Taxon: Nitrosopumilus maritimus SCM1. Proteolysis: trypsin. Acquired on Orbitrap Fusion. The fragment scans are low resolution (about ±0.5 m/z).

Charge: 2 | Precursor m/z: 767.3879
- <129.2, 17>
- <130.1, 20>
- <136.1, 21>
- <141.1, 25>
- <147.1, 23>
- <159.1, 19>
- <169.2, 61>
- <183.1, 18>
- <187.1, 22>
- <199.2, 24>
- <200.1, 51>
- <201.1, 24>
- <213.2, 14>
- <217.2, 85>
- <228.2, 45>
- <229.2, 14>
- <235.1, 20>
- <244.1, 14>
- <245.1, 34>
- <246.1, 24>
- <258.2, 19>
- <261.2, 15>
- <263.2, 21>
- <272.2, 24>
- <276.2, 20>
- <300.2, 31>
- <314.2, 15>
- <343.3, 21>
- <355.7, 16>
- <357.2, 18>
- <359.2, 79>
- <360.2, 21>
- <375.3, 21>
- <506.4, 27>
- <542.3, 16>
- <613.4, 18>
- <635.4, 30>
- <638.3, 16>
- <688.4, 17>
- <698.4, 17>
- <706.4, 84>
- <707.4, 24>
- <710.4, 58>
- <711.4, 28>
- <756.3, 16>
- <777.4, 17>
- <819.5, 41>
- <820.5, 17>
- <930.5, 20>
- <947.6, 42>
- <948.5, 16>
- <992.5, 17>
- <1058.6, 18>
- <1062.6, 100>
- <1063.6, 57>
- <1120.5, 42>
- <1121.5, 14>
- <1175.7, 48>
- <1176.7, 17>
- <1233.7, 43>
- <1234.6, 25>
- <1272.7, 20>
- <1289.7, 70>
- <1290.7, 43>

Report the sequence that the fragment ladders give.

The 2+ precursor ion, m/z 767.3879, has neutral mass 1532.761 Da.

The y-ion series, read from the C-terminus, with a start of 19.018 (water plus a proton):
y1 147.1: +128.1 = K/Q
y2 276.2: +129.1 = E
y3 375.3: +99.1 = V
y4 506.4: +131.1 = M
y5 635.4: +129.0 = E
y6 706.4: +71.0 = A
y7 819.5: +113.1 = L/I
y8 947.6: +128.1 = K/Q
y9 1062.6: +115.0 = D
y10 1175.7: +113.1 = L/I
y11 1289.7: +114.0 = N
What is left from the last y ion to MH+: 244.1 = a gap, perhaps D + E, or F + P, or L/I + M, or M(+15.99) + P

b ladder (N-terminus first), start = proton (1.007):
b2 245.1: +244.1 = a gap, perhaps D + E, or F + P, or L/I + M, or M(+15.99) + P
b3 359.2: +114.1 = N

So far the sequence reads <gap 244.1>NLD(K/Q)LAEMVE(K/Q), with masses in place of the unread parts. Read L as L or I.

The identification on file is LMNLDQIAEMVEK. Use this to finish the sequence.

244.1 Da is LM, whose residues add up to 244.125.
Peptide mass: 1532.758 Da (calculated).

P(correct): 0.99
Peak assignments: y1 at 147.1, y2 at 276.2, y3 at 375.3, y4 at 506.4, y5 at 635.4, y6 at 706.4, y7 at 819.5, y8 at 947.6, y9 at 1062.6, y10 at 1175.7, y11 at 1289.7, b2 at 245.1, b3 at 359.2, y1-18 at 129.2, y1-17 at 130.1, y2-18 at 258.2, y3-18 at 357.2, y6-18 at 688.4, y8-17 at 930.5, b6-17 at 698.4, a2 at 217.2, b3 isotope at 360.2, y6 isotope at 707.4, y7 isotope at 820.5, y8 isotope at 948.5, y9 isotope at 1063.6, y10 isotope at 1176.7, y11 isotope at 1290.7